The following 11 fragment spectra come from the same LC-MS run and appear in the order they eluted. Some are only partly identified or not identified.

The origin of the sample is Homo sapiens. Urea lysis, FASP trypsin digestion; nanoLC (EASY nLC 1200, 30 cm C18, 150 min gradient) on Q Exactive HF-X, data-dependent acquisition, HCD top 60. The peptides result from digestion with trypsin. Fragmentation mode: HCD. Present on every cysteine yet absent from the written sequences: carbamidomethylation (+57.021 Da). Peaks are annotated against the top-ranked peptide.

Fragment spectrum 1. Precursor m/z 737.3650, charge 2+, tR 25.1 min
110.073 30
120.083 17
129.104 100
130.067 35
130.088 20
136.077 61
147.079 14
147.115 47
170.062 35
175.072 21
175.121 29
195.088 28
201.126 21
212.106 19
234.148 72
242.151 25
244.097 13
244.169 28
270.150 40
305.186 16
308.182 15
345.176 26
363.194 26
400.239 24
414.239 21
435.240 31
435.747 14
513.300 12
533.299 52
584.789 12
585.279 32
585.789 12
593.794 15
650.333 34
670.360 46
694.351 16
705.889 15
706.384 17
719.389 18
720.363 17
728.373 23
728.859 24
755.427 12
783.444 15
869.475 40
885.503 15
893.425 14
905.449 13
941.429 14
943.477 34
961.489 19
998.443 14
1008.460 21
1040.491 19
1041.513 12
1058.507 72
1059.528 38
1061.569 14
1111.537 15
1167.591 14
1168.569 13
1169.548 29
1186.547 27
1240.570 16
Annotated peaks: 129.104: y1-H2O, 1058.507: y9, 234.148: y2, 533.299: y5, 147.115: y1, 670.360: y6, 270.150: b3-H2O, 943.477: y8, 650.333: y11^2, 585.279: y10-NH3^2, 110.073: H immonium, 1169.548: y10-NH3, 1186.547: y10, 363.194: y3, 345.176: y3-H2O, 242.151: internal-LQ, 728.859: p-NH3^2, 175.072: b2, 201.126: internal-SL, 130.088: y1-NH3, 1040.491: y9-H2O, 1240.570: b11, 783.444: y7, 1111.537: b10, 593.794: y10^2, 941.429: b8, 147.079: a2, 998.443: b9, 1168.569: y10-H2O, 244.097: internal-QD, 584.789: y10-H2O^2
Possible peptides: {"SSLQDCLHGIESK": "99%"}
Molecular formula: C60H100N18O23S; Error: +15.3 ppm; Matched intensity: 57%; From protein: Cleavage and polyadenylation specificity factor subunit 6 (CPSF6, Q16630); Termini: one end was not made by the enzyme

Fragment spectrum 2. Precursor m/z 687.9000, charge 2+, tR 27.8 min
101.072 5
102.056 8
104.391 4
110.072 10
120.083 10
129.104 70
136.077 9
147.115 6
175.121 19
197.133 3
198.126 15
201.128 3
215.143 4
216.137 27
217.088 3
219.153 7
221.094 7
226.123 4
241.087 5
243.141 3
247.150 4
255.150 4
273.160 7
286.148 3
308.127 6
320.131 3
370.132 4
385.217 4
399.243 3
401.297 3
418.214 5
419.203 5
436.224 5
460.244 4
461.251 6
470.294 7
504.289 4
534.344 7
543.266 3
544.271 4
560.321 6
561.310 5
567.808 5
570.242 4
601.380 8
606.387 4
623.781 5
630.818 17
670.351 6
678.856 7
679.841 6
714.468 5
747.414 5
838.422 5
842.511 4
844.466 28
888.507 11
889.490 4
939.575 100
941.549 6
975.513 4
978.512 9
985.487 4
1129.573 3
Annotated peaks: 939.575: y8, 175.121: y1, 136.077: Y immonium, 601.380: y5, 102.056: E immonium, 221.094: b2, 273.160: internal-GSK, 470.294: y8^2, 534.344: y9^2, 308.127: b3, 419.203: b4-NH3, 418.214: b4-H2O, 714.468: y6, 436.224: b4, 101.072: Q immonium, 255.150: internal-GSK-H2O, 842.511: y7, 401.297: y3
Possible peptides: {"YGSKPQIAEIIR": "80%"}

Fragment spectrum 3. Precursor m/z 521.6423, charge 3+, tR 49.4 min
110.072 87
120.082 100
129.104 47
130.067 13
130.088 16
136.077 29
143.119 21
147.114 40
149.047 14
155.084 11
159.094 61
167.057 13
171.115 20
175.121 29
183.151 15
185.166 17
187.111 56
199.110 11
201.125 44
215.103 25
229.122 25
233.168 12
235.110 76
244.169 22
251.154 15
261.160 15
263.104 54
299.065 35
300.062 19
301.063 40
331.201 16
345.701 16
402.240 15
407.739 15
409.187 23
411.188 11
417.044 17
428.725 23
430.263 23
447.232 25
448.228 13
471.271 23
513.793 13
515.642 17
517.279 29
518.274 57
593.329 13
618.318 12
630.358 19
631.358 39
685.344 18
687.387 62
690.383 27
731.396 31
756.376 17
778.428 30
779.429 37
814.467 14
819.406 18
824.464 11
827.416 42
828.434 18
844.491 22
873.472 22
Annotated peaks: 110.072: H immonium, 129.104: y1-H2O, 147.114: y1, 130.088: y1-NH3, 402.240: y4, 824.464: y8, 411.188: b4-NH3
Possible peptides: {"QAVEVVITHLAPGTK": "40%"}

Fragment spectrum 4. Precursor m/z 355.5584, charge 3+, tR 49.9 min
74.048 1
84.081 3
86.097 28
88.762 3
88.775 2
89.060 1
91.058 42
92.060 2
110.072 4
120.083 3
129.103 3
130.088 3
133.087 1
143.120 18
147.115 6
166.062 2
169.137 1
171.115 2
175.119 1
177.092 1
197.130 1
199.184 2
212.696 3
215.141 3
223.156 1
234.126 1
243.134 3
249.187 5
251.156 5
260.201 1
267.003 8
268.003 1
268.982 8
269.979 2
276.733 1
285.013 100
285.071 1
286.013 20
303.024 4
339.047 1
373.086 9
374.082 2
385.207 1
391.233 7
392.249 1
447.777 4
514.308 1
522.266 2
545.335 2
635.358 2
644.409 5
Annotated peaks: 86.097: L/I immonium, 143.120: a2, 391.233: y7^2, 147.115: y1, 644.409: y6, 447.777: y8^2, 110.072: H immonium, 129.103: y1-H2O, 84.081: K-NH3 immonium, 130.088: y1-NH3, 171.115: b2, 545.335: y5, 260.201: y2
Possible peptides: {"GLLHVGDIIK": "90%"}
Molecular formula: C49H85N13O13; Error: +13.5 ppm; Matched intensity: 25%; Termini: one end was not made by the enzyme

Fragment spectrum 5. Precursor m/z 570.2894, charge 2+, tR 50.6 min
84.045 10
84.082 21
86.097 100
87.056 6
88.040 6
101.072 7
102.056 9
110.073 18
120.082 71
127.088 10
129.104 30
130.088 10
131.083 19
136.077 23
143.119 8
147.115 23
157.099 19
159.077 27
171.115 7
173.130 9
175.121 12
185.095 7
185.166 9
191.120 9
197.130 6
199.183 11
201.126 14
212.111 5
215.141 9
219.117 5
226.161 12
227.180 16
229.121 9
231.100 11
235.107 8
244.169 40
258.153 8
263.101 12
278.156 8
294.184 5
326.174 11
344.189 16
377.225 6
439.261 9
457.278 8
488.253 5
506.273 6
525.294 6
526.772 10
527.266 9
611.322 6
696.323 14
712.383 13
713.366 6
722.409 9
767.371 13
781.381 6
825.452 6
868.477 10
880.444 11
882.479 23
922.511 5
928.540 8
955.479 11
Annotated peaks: 86.097: L/I immonium, 120.082: F immonium, 244.169: y2, 129.104: y1-H2O, 147.115: y1, 84.082: K-NH3 immonium, 157.099: a2, 955.479: y8, 880.444: y7-H2O, 526.772: y9^2, 130.088: y1-NH3, 185.095: b2
Possible peptides: {"SPGSCFFLPK": "60%"}

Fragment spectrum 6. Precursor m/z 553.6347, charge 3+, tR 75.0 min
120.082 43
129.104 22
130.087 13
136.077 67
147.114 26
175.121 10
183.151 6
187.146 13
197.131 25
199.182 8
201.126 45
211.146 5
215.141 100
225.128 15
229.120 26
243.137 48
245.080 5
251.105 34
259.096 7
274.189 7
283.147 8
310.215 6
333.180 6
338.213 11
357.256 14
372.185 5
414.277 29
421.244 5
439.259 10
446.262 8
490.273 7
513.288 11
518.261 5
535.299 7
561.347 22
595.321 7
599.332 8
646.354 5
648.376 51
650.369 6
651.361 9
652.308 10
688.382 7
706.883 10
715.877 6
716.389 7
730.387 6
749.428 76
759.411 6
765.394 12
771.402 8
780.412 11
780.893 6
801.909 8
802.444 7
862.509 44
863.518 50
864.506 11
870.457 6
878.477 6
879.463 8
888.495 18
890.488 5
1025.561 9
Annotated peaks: 136.077: Y immonium, 201.126: a2, 147.114: y1, 229.120: b2, 129.104: y1-H2O, 888.495: y8, 130.087: y1-NH3, 780.412: y13^2, 513.288: y9^2, 706.883: y12-H2O^2, 1025.561: y9, 651.361: y11^2, 771.402: y13-H2O^2, 446.262: y4, 688.382: y6, 715.877: y12^2, 333.180: y3
Possible peptides: {"VEELYHSLLELGEK": "99%"}
Molecular formula: C75H119N17O25; Error: +15.6 ppm; Matched intensity: 27%; From protein: Spectrin alpha chain, non-erythrocytic 1 (SPTAN1, Q13813); Termini: one end was not made by the enzyme

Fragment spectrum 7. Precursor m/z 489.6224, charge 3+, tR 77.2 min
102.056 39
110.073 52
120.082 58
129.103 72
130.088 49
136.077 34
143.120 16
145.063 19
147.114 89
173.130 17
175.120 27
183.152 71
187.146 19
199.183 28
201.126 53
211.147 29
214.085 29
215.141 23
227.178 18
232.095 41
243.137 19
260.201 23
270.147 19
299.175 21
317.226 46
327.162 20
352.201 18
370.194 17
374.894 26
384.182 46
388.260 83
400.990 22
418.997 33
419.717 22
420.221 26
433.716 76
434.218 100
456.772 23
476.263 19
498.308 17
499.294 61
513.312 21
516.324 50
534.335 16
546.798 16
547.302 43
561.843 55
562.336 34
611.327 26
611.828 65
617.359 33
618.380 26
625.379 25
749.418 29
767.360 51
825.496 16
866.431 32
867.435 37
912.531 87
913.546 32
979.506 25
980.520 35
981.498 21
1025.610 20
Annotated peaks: 912.531: y8, 561.843: y10^2, 110.073: H immonium, 232.095: b3, 214.085: b3-H2O, 175.120: y1, 618.380: y11^2, 625.379: y5, 456.772: y8^2, 513.312: y9^2, 327.162: b4-H2O, 1025.610: y9, 145.063: b2, 825.496: y7
Possible peptides: {"SGSLPLSSLTHVLR": "99%"}
Molecular formula: C64H111N19O20; Error: +13.7 ppm; Matched intensity: 20%; From protein: Origin recognition complex subunit 2 (ORC2, Q13416); Termini: one end was not made by the enzyme

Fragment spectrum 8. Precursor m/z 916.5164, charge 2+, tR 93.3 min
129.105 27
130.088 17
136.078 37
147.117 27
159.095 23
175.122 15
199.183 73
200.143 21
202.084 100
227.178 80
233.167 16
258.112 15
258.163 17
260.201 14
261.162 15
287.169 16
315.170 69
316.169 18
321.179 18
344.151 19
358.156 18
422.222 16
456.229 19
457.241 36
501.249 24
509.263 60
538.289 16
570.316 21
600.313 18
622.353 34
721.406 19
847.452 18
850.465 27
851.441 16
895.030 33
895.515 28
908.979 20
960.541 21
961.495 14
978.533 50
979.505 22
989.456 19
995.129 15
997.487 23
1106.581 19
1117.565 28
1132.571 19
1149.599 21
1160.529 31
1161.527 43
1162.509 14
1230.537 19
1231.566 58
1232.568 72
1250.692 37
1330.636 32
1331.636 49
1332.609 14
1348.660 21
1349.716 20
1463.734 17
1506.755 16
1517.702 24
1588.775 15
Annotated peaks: 227.178: b2, 199.183: a2, 509.263: y5, 978.533: y9, 622.353: y6, 850.465: y8, 129.105: y1-H2O, 570.316: b5, 1149.599: y10, 721.406: y7, 1132.571: y10-NH3, 321.179: y3, 130.088: y1-NH3, 422.222: y4, 1506.755: y13, 851.441: y15-NH3^2, 961.495: y9-NH3
Possible peptides: {"IIVDELK[Carbamyl]QEVISTSSK": "90%"}
Molecular formula: C79H138N20O29; Error: +13.3 ppm; Matched intensity: 29%; From protein: Small ribosomal subunit protein RACK1 (RACK1, P63244)

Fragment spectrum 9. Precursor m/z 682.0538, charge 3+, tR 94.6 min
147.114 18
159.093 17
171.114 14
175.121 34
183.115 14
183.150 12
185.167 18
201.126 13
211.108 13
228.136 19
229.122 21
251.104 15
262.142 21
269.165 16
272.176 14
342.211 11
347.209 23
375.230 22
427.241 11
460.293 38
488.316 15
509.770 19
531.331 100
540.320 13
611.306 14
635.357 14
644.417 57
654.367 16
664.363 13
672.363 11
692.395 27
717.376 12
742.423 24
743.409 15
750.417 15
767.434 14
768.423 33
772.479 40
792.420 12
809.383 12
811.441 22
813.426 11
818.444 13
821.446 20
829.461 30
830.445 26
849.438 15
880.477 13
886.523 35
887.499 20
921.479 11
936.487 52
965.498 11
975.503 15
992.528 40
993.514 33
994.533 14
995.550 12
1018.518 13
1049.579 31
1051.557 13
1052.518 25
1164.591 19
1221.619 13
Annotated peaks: 531.331: y5, 644.417: y6, 772.479: y7, 460.293: y4, 886.523: y8, 175.121: y1, 1049.579: y9, 347.209: y3, 375.230: b7-H2O^2, 228.136: b2, 1164.591: y10, 654.367: b6, 750.417: b7-NH3, 767.434: b7, 540.320: internal-PK[Carbamyl]TGL, 211.108: b2-NH3, 995.550: b9
Possible peptides: {"LNPK[Carbamyl]TGLIDYNQLALTAR": "85%"}
Molecular formula: C90H150N26O28; Error: +13.8 ppm; Matched intensity: 37%; From protein: Serine hydroxymethyltransferase, mitochondrial (SHMT2, P34897)

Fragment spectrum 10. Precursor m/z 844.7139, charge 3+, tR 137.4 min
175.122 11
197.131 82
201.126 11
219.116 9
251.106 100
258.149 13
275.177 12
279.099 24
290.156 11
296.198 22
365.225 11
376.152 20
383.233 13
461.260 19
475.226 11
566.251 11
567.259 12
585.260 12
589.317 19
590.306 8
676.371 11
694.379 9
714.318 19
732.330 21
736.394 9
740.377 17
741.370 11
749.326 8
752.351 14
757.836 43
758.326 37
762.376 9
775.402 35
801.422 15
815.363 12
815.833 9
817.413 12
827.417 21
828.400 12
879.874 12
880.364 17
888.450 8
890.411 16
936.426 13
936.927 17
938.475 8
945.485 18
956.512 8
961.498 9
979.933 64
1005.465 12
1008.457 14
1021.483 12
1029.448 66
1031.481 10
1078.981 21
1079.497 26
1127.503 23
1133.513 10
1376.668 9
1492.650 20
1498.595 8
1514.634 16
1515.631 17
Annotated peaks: 251.106: a2, 1029.448: y17^2, 775.402: y6, 279.099: b2, 1127.503: y19^2, 296.198: internal-PVV, 1078.981: y18^2, 1492.650: y12, 376.152: b3, 589.317: y5, 890.411: y7, 258.149: y2-NH3, 383.233: internal-PVVS, 567.259: y9^2, 275.177: y2, 475.226: b4, 1133.513: y9
Possible peptides: {"DYPVVSIEDPFDQDDWGAWQK with a sodium ion in place of a proton (+21.982 Da) (unlocalised)": "40%"}

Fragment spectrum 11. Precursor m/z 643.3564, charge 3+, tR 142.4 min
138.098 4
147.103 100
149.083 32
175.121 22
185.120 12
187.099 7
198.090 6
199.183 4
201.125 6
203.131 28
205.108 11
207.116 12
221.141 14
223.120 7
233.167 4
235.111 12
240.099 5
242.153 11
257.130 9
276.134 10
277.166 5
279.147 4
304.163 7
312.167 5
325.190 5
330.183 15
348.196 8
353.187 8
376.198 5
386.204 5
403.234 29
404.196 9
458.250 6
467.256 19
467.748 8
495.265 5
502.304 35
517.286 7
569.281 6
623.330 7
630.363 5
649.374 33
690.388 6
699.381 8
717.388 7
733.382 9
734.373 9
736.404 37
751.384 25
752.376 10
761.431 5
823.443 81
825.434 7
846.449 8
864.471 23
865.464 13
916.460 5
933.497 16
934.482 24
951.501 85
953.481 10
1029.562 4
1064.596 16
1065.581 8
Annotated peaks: 951.501: y8, 823.443: y7, 736.404: y6, 502.304: y4, 649.374: y5, 403.234: y3, 751.384: b6, 864.471: b7, 175.121: y1, 933.497: y8-H2O, 330.183: b3-H2O, 207.116: a2, 235.111: b2, 242.153: internal-QL, 404.196: internal-FQQ, 733.382: b6-H2O, 257.130: internal-QQ, 348.196: b3, 517.286: internal-LFQQ, 623.330: b5, 304.163: y2, 201.125: internal-SL, 325.190: y5^2, 495.265: b4, 386.204: y3-NH3
Possible peptides: {"FSLFQQLIQSSFVVER": "99%"}
Molecular formula: C90H138N22O25; Error: +14.0 ppm; Matched intensity: 53%; From protein: Signal transducer and activator of transcription 1-alpha/beta (STAT1, P42224); Termini: one end was not made by the enzyme